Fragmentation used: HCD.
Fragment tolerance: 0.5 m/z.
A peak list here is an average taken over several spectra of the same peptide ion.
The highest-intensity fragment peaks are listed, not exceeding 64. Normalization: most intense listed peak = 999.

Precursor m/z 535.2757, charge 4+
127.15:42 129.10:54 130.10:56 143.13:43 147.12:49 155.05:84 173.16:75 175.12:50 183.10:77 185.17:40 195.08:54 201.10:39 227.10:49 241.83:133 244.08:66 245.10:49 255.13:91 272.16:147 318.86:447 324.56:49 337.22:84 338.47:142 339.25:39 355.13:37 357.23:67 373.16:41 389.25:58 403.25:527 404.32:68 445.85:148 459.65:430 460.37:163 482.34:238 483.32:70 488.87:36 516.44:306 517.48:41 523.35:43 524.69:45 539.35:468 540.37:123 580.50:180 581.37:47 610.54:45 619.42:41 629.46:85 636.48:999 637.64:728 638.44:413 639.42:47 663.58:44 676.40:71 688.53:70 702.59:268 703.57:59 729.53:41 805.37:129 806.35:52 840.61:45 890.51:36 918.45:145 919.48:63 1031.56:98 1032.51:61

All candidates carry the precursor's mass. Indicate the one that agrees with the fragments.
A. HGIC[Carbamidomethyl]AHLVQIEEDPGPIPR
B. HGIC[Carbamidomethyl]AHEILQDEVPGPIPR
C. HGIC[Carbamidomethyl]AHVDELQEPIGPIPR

Candidate B: HGIC[Carbamidomethyl]AHEILQDEVPGPIPR. b and y ion matches: 14 for A, 21 for B and 12 for C.

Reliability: 0.99
Peaks accounted for: 175.12 -> y1+, 272.16 -> y2+, 482.34 -> y4+, 241.83 -> y4++, 539.35 -> y5+, 636.48 -> y6+, 318.86 -> y6++, 195.08 -> b2+, 155.05 -> b3++, 676.40 -> b6+, 805.37 -> b7+, 403.25 -> b7++, 918.45 -> b8+, 459.65 -> b8++, 1031.56 -> b9+, 516.44 -> b9++, 580.50 -> b10++, 702.59 -> b12++, 255.13 -> y2-NH3+, 619.42 -> y6-NH3+, 483.32 -> y4+ isotope, 540.37 -> y5+ isotope, 806.35 -> b7+ isotope, 919.48 -> b8+ isotope, 1032.51 -> b9+ isotope